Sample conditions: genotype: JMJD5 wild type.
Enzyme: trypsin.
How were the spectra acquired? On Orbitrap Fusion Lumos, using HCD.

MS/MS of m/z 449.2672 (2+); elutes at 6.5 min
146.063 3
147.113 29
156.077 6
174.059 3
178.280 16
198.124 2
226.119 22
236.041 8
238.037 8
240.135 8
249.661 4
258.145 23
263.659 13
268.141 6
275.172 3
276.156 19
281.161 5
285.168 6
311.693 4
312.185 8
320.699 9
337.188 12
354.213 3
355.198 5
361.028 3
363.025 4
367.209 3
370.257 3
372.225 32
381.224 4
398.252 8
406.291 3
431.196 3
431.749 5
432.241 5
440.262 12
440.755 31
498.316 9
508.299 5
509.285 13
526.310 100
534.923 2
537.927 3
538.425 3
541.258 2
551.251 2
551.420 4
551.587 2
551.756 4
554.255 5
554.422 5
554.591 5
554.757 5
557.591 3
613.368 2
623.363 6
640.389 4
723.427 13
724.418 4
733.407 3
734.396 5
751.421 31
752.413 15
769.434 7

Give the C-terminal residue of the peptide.
Lysine, i.e. K.

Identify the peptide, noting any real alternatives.
QRIQPQK, probable

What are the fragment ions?
  147.113 y1
  198.124 int(QP-CO)
  226.119 int(QP)
  258.145 y2-NH3
  263.659 b4++
  268.141 b2-NH3
  275.172 y2
  285.168 b2
  312.185 b5++
  354.213 y3-H2O
  355.198 y3-NH3
  367.209 b6-H2O++
  370.257 a3
  372.225 y3
  381.224 b3-NH3
  398.252 b3
  440.262 prec-H2O++
  440.755 prec-NH3++
  498.316 a4
  508.299 b4-H2O
  509.285 b4-NH3
  526.310 b4
  613.368 y5
  623.363 b5
  723.427 a6
  733.407 b6-H2O
  734.396 b6-NH3
  751.421 b6

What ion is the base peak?
The m/z 526.310 peak is b4, meaning the first 4 residues (QRIQ), charge 1+.